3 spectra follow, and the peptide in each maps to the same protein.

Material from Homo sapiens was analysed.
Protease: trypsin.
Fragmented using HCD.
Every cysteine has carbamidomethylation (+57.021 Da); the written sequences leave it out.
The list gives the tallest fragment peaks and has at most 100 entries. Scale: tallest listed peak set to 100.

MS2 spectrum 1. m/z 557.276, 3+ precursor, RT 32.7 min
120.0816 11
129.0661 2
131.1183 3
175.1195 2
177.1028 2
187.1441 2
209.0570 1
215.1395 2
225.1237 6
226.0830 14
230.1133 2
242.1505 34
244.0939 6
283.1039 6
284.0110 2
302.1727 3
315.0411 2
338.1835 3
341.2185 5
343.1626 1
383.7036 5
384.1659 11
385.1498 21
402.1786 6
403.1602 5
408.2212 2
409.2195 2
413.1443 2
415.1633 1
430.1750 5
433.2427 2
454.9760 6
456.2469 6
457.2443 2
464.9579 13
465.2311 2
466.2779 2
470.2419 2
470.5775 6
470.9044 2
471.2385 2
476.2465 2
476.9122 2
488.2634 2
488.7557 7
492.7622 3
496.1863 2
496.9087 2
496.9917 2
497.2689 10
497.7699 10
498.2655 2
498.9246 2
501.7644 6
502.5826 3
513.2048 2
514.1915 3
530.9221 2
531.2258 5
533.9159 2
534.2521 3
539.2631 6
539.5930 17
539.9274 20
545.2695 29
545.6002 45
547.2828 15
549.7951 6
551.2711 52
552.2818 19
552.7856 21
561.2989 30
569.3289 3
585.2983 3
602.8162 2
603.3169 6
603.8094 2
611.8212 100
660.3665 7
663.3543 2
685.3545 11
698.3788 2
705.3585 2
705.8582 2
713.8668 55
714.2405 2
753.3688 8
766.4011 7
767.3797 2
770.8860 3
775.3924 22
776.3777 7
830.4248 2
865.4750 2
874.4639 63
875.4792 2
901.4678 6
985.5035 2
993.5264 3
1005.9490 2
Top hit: ENGFTQQVYHKYR
Conf.: 0.99
Labelled peaks:
m/z 120.0816: immonium F
m/z 175.1195: y1
m/z 226.0830: b2-H2O
m/z 230.1133: internal-TQ
m/z 244.0939: b2
m/z 283.1039: b3-H2O
m/z 302.1727: y4++
m/z 338.1835: y2
m/z 383.7036: y5++
m/z 430.1750: b4-H2O
m/z 433.2427: y6++
m/z 457.2443: internal-TQQV
m/z 466.2779: y3
m/z 476.2465: y11+++
m/z 488.7557: y7-NH3++
m/z 497.2689: y7++
m/z 497.7699: y7++ M+1
m/z 531.2258: b5-H2O
m/z 551.2711: precursor-H2O+++
m/z 552.7856: y8-NH3++
m/z 561.2989: y8++
m/z 602.8162: y9-H2O++
m/z 611.8212: y9++
m/z 685.3545: y10++
m/z 705.3585: y11-NH3++
m/z 705.8582: y11-NH3++ M+1
m/z 713.8668: y11++
m/z 766.4011: y5
m/z 770.8860: y12++
m/z 865.4750: y6
m/z 993.5264: y7

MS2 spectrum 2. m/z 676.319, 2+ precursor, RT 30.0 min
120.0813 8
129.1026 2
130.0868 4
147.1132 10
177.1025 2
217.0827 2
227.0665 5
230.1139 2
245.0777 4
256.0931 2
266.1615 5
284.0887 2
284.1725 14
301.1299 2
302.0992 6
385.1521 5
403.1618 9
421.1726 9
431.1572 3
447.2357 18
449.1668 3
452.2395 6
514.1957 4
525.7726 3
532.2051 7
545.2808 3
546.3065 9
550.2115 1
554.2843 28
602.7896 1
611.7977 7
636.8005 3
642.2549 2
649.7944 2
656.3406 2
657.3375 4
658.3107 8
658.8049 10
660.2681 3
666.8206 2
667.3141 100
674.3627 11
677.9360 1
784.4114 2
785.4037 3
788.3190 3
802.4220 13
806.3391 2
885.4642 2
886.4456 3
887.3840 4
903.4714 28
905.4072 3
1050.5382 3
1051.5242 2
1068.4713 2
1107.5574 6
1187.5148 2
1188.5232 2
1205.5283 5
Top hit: EN(deam)GFTQQVYHK
Conf.: 0.99
Labelled peaks:
m/z 120.0813: immonium F
m/z 129.1026: y1-H2O
m/z 130.0868: y1-NH3
m/z 147.1132: y1
m/z 217.0827: a2
m/z 227.0665: b2-H2O
m/z 230.1139: internal-TQ
m/z 245.0777: b2
m/z 266.1615: y2-H2O
m/z 284.0887: b3-H2O
m/z 284.1725: y2
m/z 301.1299: internal-YH
m/z 302.0992: b3
m/z 421.1726: a4
m/z 431.1572: b4-H2O
m/z 447.2357: y3
m/z 449.1668: b4
m/z 452.2395: y7++
m/z 525.7726: y8++
m/z 532.2051: b5-H2O
m/z 545.2808: y9-H2O++
m/z 546.3065: y4
m/z 550.2115: b5
m/z 554.2843: y9++
m/z 602.7896: y10-H2O++
m/z 611.7977: y10++
m/z 657.3375: y5-NH3
m/z 660.2681: b6-H2O
m/z 667.3141: precursor-H2O++
m/z 674.3627: y5
m/z 785.4037: y6-NH3
m/z 788.3190: b7-H2O
m/z 802.4220: y6
m/z 806.3391: b7
m/z 885.4642: y7-H2O
m/z 886.4456: y7-NH3
m/z 887.3840: b8-H2O
m/z 903.4714: y7
m/z 905.4072: b8
m/z 1050.5382: y8
m/z 1068.4713: b9
m/z 1107.5574: y9
m/z 1187.5148: b10-H2O
m/z 1188.5232: b10-H2O M+1
m/z 1205.5283: b10

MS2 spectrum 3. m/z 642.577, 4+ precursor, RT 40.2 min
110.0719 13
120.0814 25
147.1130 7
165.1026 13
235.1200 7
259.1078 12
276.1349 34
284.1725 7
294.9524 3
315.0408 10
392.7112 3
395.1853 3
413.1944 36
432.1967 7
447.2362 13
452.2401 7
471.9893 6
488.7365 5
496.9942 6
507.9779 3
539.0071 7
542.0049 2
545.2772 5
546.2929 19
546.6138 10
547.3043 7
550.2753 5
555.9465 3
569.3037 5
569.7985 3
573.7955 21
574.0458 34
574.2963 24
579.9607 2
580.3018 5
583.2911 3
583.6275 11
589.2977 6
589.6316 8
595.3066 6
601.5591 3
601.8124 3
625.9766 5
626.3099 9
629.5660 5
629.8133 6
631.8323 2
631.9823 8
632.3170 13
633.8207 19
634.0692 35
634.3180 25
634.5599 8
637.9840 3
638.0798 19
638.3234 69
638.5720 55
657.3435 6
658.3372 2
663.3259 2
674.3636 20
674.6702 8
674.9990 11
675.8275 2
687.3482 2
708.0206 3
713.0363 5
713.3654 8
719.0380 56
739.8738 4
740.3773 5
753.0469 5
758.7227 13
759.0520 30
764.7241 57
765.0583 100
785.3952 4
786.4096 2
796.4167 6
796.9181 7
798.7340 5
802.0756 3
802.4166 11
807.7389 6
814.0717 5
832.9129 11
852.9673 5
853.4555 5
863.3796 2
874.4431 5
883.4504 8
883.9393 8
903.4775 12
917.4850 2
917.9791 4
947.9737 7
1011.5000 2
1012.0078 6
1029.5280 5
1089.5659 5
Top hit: FQHPSHELLKENGFTQQVYHK
Conf.: 0.99
Labelled peaks:
m/z 110.0719: immonium H
m/z 120.0814: immonium F
m/z 147.1130: y1
m/z 235.1200: internal-HP
m/z 259.1078: b2-NH3
m/z 276.1349: b2
m/z 284.1725: y2
m/z 395.1853: b3-H2O
m/z 413.1944: b3
m/z 432.1967: b7++
m/z 447.2362: y3
m/z 452.2401: y7++
m/z 488.7365: b8++
m/z 545.2772: b9++
m/z 573.7955: y19++++
m/z 574.0458: y19++++ M+1
m/z 574.2963: y19++++ M+2
m/z 589.2977: b15+++
m/z 589.6316: b15+++ M+1
m/z 631.9823: b16+++
m/z 632.3170: b16+++ M+1
m/z 638.0798: precursor-H2O++++
m/z 638.3234: precursor-NH3++++
m/z 638.5720: precursor-NH3++++ M+1
m/z 657.3435: y5-NH3
m/z 674.3636: y5
m/z 674.6702: b17+++
m/z 674.9990: b17+++ M+1
m/z 675.8275: y11++
m/z 719.0380: y18+++
m/z 739.8738: y12++
m/z 740.3773: y12++ M+1
m/z 764.7241: y19+++
m/z 765.0583: y19+++ M+1
m/z 785.3952: y6-NH3
m/z 796.4167: y13++
m/z 796.9181: y13++ M+1
m/z 802.4166: y6
m/z 807.7389: b20+++
m/z 832.9129: b14++
m/z 852.9673: y14++
m/z 863.3796: b7
m/z 874.4431: b15-H2O++
m/z 883.4504: b15++
m/z 903.4775: y7
m/z 917.4850: y15++
m/z 917.9791: y15++ M+1
m/z 1011.5000: b17++
m/z 1029.5280: y17++

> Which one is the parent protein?
La-related protein 1B (LARP1B, Q659C4).

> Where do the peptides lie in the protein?
FQHPSHELLKENGFTQQVYHK (694-714), ENGFTQQVYHK (704-714), ENGFTQQVYHKYR (704-716).

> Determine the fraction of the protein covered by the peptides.
They account for 23 of the protein's 914 residues (3%).